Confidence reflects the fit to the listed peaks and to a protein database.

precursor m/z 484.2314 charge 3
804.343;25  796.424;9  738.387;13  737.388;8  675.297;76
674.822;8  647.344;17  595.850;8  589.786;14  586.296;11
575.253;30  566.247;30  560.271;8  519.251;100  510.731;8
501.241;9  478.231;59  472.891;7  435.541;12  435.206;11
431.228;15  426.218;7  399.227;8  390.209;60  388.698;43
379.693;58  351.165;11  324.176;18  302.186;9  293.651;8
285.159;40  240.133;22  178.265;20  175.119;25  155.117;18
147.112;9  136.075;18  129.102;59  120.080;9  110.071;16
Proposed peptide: (+26.02)-FKEEDEKESQR
Probability: 90%
Modified residues: an acetaldehyde adduct on the N-terminus | Calculated monoisotopic mass: 1449.6736 Da | Residues the ladder does not order: F1-K2, S9-Q10
Interpreted peaks:
120.080,imm F
175.119,y1
285.159,b2-NH3
302.186,b2
324.176,y5^2+
379.693,y6-H2O^2+
388.698,y6^2+
390.209,y3
431.228,b3
478.231,precursor-H2O^3+
501.241,y4-H2O
510.731,y8^2+
519.251,y4
560.271,b4
566.247,b9-NH3^2+
575.253,y9^2+
647.344,y5
675.297,b5
804.343,b6

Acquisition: Source species: Saccharomyces cerevisiae. Purified proteins crosslinked with BS3 (or EDC/NHS), resolved by SDS-PAGE, bands reduced, alkylated, digested with GluC plus trypsin or trypsin only; EASY-Spray 50 cm C18 nanoLC, Orbitrap Fusion Lumos, high/high MS and MS2 in Orbitrap. Proteolysis: trypsin. Run on Orbitrap Fusion Lumos.